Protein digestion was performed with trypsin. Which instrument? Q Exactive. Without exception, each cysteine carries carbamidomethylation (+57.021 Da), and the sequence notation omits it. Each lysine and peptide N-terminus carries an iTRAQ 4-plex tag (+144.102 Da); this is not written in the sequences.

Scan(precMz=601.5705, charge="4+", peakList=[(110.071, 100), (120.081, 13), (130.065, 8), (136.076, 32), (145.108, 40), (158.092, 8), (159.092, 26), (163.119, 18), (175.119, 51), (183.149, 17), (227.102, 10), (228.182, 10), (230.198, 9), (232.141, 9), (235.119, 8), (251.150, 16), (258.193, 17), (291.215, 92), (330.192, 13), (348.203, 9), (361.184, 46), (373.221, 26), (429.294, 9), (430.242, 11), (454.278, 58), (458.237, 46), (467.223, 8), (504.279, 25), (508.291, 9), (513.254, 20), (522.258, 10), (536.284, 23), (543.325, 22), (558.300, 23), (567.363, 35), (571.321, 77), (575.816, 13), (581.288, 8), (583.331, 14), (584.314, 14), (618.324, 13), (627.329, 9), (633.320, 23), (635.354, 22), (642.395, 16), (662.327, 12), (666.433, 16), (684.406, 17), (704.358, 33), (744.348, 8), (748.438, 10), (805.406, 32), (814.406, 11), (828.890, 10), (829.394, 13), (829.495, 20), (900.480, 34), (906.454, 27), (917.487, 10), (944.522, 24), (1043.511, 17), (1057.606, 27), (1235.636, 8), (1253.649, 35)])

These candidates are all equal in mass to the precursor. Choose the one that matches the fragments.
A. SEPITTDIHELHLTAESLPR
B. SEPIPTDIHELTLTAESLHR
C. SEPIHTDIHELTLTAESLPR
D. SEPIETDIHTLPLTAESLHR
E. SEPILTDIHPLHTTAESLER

E
Matched b and y ion counts: 5 for A, 6 for B, 5 for C, 5 for D and 17 for E.

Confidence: 99%
Annotated peaks:
110.071	imm(H)
571.321	b4
175.119	y1
361.184	b2
458.237	b3
145.108	tag ion
1253.649	y11
900.480	b7
704.358	y6
805.406	y7
906.454	y8
504.279	y4
633.320	y5
543.325	a4
513.254	y9-H2O²⁺
684.406	b5
1043.511	y9
251.150	internal IH
618.324	y11-H2O²⁺
575.816	b9²⁺
430.242	a3
227.102	internal EP
522.258	y9²⁺
232.141	b1
348.203	internal IHP
627.329	y11²⁺
235.119	internal HP
467.223	internal TDIH
158.092	y1-NH3
1235.636	y11-H2O